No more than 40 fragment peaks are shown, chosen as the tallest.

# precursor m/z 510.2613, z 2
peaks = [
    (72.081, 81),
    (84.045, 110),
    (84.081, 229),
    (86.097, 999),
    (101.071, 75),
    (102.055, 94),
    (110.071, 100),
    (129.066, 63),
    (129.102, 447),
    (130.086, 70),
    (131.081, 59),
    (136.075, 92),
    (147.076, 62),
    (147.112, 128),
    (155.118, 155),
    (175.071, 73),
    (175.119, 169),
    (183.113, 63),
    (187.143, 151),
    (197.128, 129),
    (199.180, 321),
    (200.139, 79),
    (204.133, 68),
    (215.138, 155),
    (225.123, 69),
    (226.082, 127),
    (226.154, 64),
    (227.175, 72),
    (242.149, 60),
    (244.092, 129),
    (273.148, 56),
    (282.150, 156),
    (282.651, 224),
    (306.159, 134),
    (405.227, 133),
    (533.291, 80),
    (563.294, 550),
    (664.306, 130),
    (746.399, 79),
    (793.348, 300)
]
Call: LIETQMER [good, 85%] or LLEEMTQR [speculative, 5%]
Elemental formula: C42H74N12O15S; Calculated mass: 1018.5117 Da; Cleavages seen: 3 of 7; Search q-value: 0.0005; Residues the ladder does not order: T4-E7
Annotation for the leading candidate: y1 175.119, y5 664.306, y6 793.348, b2 227.175, a2 199.180, imm E-H2O 84.045, imm L/I 86.097, imm Q 101.071, imm E 102.055

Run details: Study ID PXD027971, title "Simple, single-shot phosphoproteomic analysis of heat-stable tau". Species listed for the study: Macaca mulatta and Rattus norvegicus. The sample: material: dorsolateral prefrontal cortex; time: 25.3 years of age; age group: aged; extract: heat-stable fraction, total lysate (unenriched). The sample was digested using trypsin. The instrument was Q Exactive.